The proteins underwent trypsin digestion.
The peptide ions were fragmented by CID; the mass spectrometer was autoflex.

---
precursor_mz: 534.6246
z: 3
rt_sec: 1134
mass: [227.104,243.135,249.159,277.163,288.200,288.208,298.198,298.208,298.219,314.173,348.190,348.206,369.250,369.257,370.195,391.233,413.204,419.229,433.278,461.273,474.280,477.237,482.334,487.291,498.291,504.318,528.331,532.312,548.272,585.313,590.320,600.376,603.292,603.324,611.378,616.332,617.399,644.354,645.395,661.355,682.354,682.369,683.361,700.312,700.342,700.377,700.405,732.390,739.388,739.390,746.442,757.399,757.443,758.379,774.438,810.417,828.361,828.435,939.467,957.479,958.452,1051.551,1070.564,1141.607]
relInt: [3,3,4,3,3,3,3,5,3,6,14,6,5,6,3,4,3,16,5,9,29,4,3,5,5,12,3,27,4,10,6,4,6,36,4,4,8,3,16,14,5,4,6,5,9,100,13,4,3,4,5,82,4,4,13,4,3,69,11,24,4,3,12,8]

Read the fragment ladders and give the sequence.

The 3+ precursor ion, m/z 534.6246, has neutral mass 1600.852 Da.

y ladder from the C-terminus, baseline water + proton = 19.018:
y2 288.200: +269.182 = a gap that fits L/I + R (order open)
y3 474.280: +186.080 = W
y4 603.324: +129.044 = E
y5 700.377: +97.053 = P
y6 757.399: +57.022 = G
y7 828.435: +71.036 = A
y8 957.479: +129.044 = E
y9 1070.564: +113.085 = L/I
y10 1141.607: +71.043 = A
Final y -> MH+: 460.25 = an open gap

From the N-terminus, the b series, with one proton (1.007) as its origin:
b ion 298.208: +297.201 = an open gap
b ion 461.273: +163.065 = Y
b ion 532.312: +71.039 = A
b ion 645.395: +113.083 = L/I
b ion 774.438: +129.043 = E

Combined: [gap 297.201]YALEAGPEW[gap 269.182]. These steps give only the mass of each gap. Read L as L or I.

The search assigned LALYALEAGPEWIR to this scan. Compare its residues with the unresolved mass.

297.201: LAL, 297.205 by calculation
269.182: IR, 269.185 by calculation
Whole peptide: calculated 1600.861 Da, measured 1600.852.

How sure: 0.99
Assignments:
int(PE) 227.104
int(LE) 243.135
y2 288.200
b3 298.208
int(ALE) 314.173
int(ALY) 348.190
y6-H2O^2 370.195
int(ALYA) 419.229
a4 433.278
b4 461.273
y3 474.280
int(YALE) 477.237
a5 504.318
b5 532.312
y4-H2O 585.313
y4 603.324
a6 617.399
b6 645.395
y5-H2O 682.369
y5 700.377
y6-H2O 739.388
a7 746.442
y6 757.399
b7 774.438
y7-H2O 810.417
y7 828.435
y8-H2O 939.467
y8 957.479
y9 1070.564
y10 1141.607